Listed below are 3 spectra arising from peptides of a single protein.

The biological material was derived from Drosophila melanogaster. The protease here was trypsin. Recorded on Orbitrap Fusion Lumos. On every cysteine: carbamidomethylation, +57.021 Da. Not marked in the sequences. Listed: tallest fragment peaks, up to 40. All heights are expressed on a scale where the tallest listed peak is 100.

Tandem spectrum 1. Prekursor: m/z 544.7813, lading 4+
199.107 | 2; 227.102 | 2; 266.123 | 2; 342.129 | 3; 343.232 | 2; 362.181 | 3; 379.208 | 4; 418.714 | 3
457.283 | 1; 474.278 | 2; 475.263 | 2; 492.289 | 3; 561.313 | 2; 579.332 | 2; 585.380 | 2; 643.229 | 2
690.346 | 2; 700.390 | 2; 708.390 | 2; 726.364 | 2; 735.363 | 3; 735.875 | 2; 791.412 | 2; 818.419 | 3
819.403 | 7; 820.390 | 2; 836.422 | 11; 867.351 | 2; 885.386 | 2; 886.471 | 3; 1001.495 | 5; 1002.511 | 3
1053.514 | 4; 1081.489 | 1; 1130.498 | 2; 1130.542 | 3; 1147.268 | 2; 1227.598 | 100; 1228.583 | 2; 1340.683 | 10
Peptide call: QHLLSQELPEDWDKNPVK
Estimated probability: 0.99
Assigned peaks: 199.107 internal PE-CO; 227.102 internal PE; 266.123 b2; 342.129 internal PED; 343.232 y3; 362.181 b3-NH3; 379.208 b3; 418.714 b7²⁺; 457.283 y4; 474.278 b4-H2O; 475.263 b8²⁺; 492.289 b4; 561.313 b5-H2O; 579.332 b5; 585.380 y5; 643.229 internal PEDWD; 690.346 b6-NH3; 700.390 y6; 726.364 y12-H2O²⁺; 735.363 y12²⁺; 818.419 b7-H2O; 819.403 b7-NH3; 836.422 b7; 886.471 y7; 1001.495 y8; 1130.542 y9; 1227.598 y10; 1340.683 y11

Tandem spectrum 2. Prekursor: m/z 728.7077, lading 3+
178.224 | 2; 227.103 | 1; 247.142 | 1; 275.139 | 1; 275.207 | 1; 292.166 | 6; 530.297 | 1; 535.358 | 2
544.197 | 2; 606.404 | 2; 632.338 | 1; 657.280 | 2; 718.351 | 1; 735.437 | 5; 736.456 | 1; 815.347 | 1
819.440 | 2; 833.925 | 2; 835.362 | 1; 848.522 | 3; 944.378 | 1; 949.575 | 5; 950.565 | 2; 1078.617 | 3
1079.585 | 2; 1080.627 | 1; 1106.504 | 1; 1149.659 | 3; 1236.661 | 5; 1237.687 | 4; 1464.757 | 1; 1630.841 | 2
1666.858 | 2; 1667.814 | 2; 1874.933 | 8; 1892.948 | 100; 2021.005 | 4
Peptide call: YKPESDDLSAETIEAFLKK
Estimated probability: 0.99
Assigned peaks: 227.103 internal PE; 275.139 b2-NH3; 275.207 y2; 292.166 b2; 535.358 y4; 606.404 y5; 735.437 y6; 833.925 y15²⁺; 835.362 b7; 848.522 y7; 949.575 y8; 1078.617 y9; 1106.504 b10; 1149.659 y10; 1236.661 y11; 1666.858 y15; 1874.933 y17-H2O; 1892.948 y17; 2021.005 y18

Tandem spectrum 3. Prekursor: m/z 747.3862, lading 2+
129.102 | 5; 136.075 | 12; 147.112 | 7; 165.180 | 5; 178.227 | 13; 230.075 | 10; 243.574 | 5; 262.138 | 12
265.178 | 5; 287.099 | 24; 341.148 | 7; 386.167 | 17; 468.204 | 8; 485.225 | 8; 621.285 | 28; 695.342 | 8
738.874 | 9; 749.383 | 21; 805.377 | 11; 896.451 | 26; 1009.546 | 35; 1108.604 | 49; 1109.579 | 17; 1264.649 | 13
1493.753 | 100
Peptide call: DNGVVLFKPFDDK
Estimated probability: 0.99
Assigned peaks: 129.102 y1-H2O; 147.112 y1; 230.075 b2; 262.138 y2; 287.099 b3; 386.167 b4; 468.204 b5-NH3; 621.285 y5; 738.874 precursor-NH3²⁺; 749.383 y6; 896.451 y7; 1009.546 y8; 1108.604 y9

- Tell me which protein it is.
  Protein disulfide-isomerase (Pdi, P54399).

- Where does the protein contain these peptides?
  DNGVVLFKPFDDK (200-212), YKPESDDLSAETIEAFLKK (327-345), QHLLSQELPEDWDKNPVK (353-370).

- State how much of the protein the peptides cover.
  50 of 496 amino acid residues (10%).